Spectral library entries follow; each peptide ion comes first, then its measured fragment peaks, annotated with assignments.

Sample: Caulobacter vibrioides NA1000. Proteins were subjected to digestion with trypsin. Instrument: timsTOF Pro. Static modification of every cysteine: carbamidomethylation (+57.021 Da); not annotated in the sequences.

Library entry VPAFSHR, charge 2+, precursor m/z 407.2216
217.133 [11]
252.098 [11]
252.144 [29]
264.636 [14] (y(4)-H2O²⁺)
278.124 [15]
294.149 [48]
294.166 [23] (y(2)-H2O)
312.177 [49] (y(2))
316.161 [15]
327.670 [11]
341.208 [12]
354.156 [20] (int(FSH-H2O))
358.197 [12]
364.175 [24]
372.166 [14] (int(FSH))
382.187 [53] (y(3)-NH3)
399.210 [161] (y(3))
399.699 [10]
413.261 [11]
415.210 [14]
461.204 [10]
512.263 [14]
519.281 [15]
523.237 [13]
528.263 [11] (y(4)-H2O)
529.252 [81] (y(4)-NH3)
540.262 [11]
546.277 [605] (y(4))
546.302 [10]
547.258 [13]
554.336 [11]
557.278 [12]
575.271 [14]
587.303 [11]
597.340 [12]
599.292 [143]
617.314 [1000] (y(5))
618.287 [13]
627.293 [12]
654.336 [28]
659.343 [12]
696.352 [50] (y(6)-H2O)
697.339 [22] (y(6)-NH3)
714.367 [545] (y(6))
716.359 [11]
Confidence: 99%

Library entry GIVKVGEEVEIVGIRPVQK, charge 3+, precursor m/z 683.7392
398.277 [17] (b(4))
471.294 [34] (y(4))
497.343 [73] (b(5))
505.332 [21] (y(9)²⁺)
516.229 [13]
544.225 [15]
569.855 [10] (y(10)²⁺)
578.771 [10]
579.270 [12]
588.337 [11]
610.357 [22] (y(5)-NH3)
614.348 [15]
627.394 [20] (y(5))
642.354 [14]
669.404 [25]
678.400 [21]
740.475 [13] (y(6))
756.380 [25]
777.395 [11]
780.471 [16] (y(7)-NH3)
797.496 [177] (y(7))
797.508 [56]
812.447 [62] (b(8))
817.963 [13] (y(15)-NH3²⁺)
870.456 [15]
881.557 [13]
896.565 [15]
896.569 [81] (y(8))
911.516 [38] (b(9))
952.053 [25] (b(18)²⁺)
1009.649 [19] (y(9))
1040.561 [153] (b(10))
1138.695 [15] (y(10))
1153.638 [14] (b(11))
1368.817 [13]
1552.872 [94] (y(14))
1651.937 [116] (y(15))
1775.035 [35] (b(17))
1780.033 [116] (y(16))
1879.105 [91] (y(17))
1904.090 [28]
2049.212 [1000] (parent)
Confidence: 99%

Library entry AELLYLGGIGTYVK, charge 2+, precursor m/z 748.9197
201.086 [64] (b(2))
249.155 [44]
249.162 [44]
269.150 [27]
277.154 [73] (int(LY))
278.152 [21]
286.174 [51] (a(3))
314.170 [534] (b(3))
315.159 [31]
319.128 [45]
322.134 [23]
345.216 [31]
356.214 [105]
364.152 [39]
382.235 [39]
384.210 [29]
390.236 [87] (int(LLY))
399.257 [95] (a(4))
409.245 [57] (y(3))
427.254 [260] (b(4))
432.213 [66]
449.240 [33]
474.260 [22]
477.233 [135]
481.275 [21]
501.272 [29]
503.274 [31]
510.290 [89] (y(4))
519.281 [44] (int(ELLY))
521.269 [45]
531.255 [37]
545.295 [94]
549.270 [31]
562.323 [141] (a(5))
567.313 [270] (y(5))
572.305 [23] (b(5)-H2O)
574.358 [43]
590.317 [254] (b(5))
616.339 [22]
630.336 [29]
647.342 [43]
648.332 [21]
649.337 [22]
658.371 [39]
662.349 [37]
675.408 [65] (a(6))
680.396 [50] (y(6))
703.400 [104] (b(6))
704.360 [29]
737.419 [204] (y(7))
743.407 [24]
760.419 [64] (b(7))
776.430 [22] (y(8)-H2O)
793.389 [22]
794.439 [1000] (y(8))
817.444 [37] (b(8))
888.513 [40]
907.524 [584] (y(9))
924.479 [22]
930.525 [23] (b(9))
1070.588 [711] (y(10))
1183.666 [157] (y(11))
1296.766 [25] (y(12))
1477.837 [31]
Confidence: 99%

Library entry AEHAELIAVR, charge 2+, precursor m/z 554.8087
209.104 [10] (int(HA))
221.102 [12]
267.109 [23] (int(EH))
294.155 [12]
295.101 [21]
302.124 [25]
310.209 [24]
314.173 [32] (int(AEL))
320.121 [18]
320.133 [88] (b(3)-H2O)
328.198 [29] (y(3)-NH3)
338.144 [219] (b(3))
345.226 [67] (y(3))
366.139 [24]
381.190 [43] (a(4))
391.172 [10] (b(4)-H2O)
409.181 [111] (b(4))
423.237 [11]
427.254 [12] (int(AELI))
449.180 [11]
451.229 [17] (int(HAEL))
458.308 [67] (y(4))
498.296 [22]
502.199 [12]
510.224 [12]
537.290 [52]
538.224 [47] (b(5))
539.220 [23]
564.312 [17]
571.392 [220] (y(5))
635.347 [22]
651.312 [55] (b(6))
682.426 [32] (y(6)-H2O)
700.433 [384] (y(6))
736.399 [12] (a(7))
753.448 [19]
760.416 [18]
764.393 [51] (b(7))
771.469 [665] (y(7))
835.431 [28] (b(8))
872.492 [12]
890.524 [45] (y(8)-H2O)
891.505 [14] (y(8)-NH3)
908.530 [1000] (y(8))
918.519 [13]
934.492 [10] (b(9))
1001.541 [38]
1019.557 [61] (y(9)-H2O)
1037.574 [72] (y(9))
1047.557 [22]
1073.575 [98]
1090.600 [73]
1108.609 [889] (parent)
Confidence: 99%

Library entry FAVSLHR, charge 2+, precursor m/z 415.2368
221.118 [27]
224.154 [23]
229.129 [38]
240.135 [31]
251.151 [43] (int(LH))
253.150 [33]
261.200 [23]
272.130 [21]
278.124 [46]
295.148 [154] (y(2)-NH3)
298.100 [69]
306.144 [20]
306.177 [26]
306.687 [25]
312.178 [98] (y(2))
313.175 [35]
319.600 [31]
327.699 [26]
338.199 [21]
350.219 [46]
351.223 [49]
364.180 [24]
370.736 [26]
375.211 [24]
376.660 [31]
380.156 [23]
387.204 [24] (b(4)-H2O)
390.226 [21]
406.187 [107]
409.239 [38]
418.230 [21]
425.262 [112] (y(3))
437.250 [30] (int(VSLH))
441.224 [21]
452.263 [52]
456.245 [21]
478.192 [23]
478.256 [47]
482.274 [35]
494.205 [21]
495.266 [79] (y(4)-NH3)
496.318 [187]
508.287 [43]
512.107 [21]
512.294 [1000] (y(4))
513.314 [21]
519.354 [27]
526.307 [31]
537.214 [38]
551.328 [72]
560.354 [23]
568.285 [30]
570.325 [21]
593.357 [51] (y(5)-H2O)
594.328 [59]
610.415 [22]
611.361 [998] (y(5))
613.388 [35]
622.368 [37]
623.350 [33]
665.367 [46] (y(6)-NH3)
665.385 [24]
682.397 [816] (y(6))
692.386 [36]
Confidence: 99%